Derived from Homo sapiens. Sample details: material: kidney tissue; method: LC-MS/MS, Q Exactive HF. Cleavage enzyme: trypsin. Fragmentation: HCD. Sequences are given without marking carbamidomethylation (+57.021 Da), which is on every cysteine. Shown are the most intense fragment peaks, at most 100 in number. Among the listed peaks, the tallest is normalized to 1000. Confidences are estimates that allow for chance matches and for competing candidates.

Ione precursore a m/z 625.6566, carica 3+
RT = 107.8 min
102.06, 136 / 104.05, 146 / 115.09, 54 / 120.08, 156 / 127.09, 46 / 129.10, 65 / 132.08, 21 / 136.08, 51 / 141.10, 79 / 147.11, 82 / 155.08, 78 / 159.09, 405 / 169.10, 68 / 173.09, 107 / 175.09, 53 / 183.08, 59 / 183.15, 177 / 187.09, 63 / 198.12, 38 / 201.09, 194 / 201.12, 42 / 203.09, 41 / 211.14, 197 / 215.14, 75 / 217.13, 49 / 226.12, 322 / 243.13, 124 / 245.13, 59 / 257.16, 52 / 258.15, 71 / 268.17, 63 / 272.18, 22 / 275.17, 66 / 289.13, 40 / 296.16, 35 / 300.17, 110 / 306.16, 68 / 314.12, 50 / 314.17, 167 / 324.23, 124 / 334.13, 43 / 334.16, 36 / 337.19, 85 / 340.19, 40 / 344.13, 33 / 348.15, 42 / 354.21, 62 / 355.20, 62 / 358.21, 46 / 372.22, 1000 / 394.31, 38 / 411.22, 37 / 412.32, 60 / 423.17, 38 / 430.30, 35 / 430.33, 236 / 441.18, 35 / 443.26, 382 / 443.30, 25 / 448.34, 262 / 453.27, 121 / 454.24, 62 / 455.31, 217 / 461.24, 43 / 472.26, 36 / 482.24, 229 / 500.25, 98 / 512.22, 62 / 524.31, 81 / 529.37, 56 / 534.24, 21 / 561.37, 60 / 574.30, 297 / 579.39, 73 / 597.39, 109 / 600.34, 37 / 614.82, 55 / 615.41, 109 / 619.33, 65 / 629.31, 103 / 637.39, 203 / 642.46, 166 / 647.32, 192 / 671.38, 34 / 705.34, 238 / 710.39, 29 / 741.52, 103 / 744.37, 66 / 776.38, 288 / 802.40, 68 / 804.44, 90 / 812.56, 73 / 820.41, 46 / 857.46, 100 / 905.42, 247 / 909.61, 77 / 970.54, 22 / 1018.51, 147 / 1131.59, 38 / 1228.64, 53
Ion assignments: 372.22 [y3], 159.09 [W immonium], 443.26 [y4], 226.12 [int(PQ)], 574.30 [y5], 776.38 [y7], 905.42 [y8], 705.34 [y6], 482.24 [b4-H2O], 211.14 [int(PL)], 201.09 [b2], 647.32 [b5], 183.15 [int(PL-CO)], 314.17 [b3], 120.08 [F immonium], 1018.51 [y9], 104.05 [M immonium], 102.06 [a1], 243.13 [int(LE)], 324.23 [int(PLL)], 453.27 [int(PLLE)], 300.17 [int(LW)], 173.09 [a2], 629.31 [b5-H2O], 857.46 [b7], 500.25 [b4], 147.11 [y1], 524.31 [int(PLLEA)], 141.10 [int(AP-CO)], 215.14 [int(LE-CO)], 258.15 [y2-NH3], 306.16 [int(WF-CO)], 169.10 [int(AP)], 275.17 [y2], 744.37 [b6], 129.10 [y1-H2O], 619.33 [a5], 354.21 [y3-H2O], 355.20 [y3-NH3], 183.08 [b2-H2O], 245.13 [int(FP)], 614.82 [y11++], 1228.64 [y11], 175.09 [int(AM-CO)], 257.16 [y2-H2O], 217.13 [int(FP-CO)], 358.21 [int(FPL)], 334.13 [int(AMM)], 203.09 [int(AM)], 198.12 [int(PQ-CO)], 1131.59 [y10], 334.16 [int(WF)], 472.26 [a4], 296.16 [b3-H2O], 272.18 [int(LW-CO)], 970.54 [b8]
What it could be: {"EALWFPLLEAMMAPQK": 0.99}
Molecular formula: C88H135N19O22S2
Precursor mass error: +0.5 ppm
Cleavages seen: 14 of 15
Taxon: Homo sapiens
Neutral mass: 1873.948 Da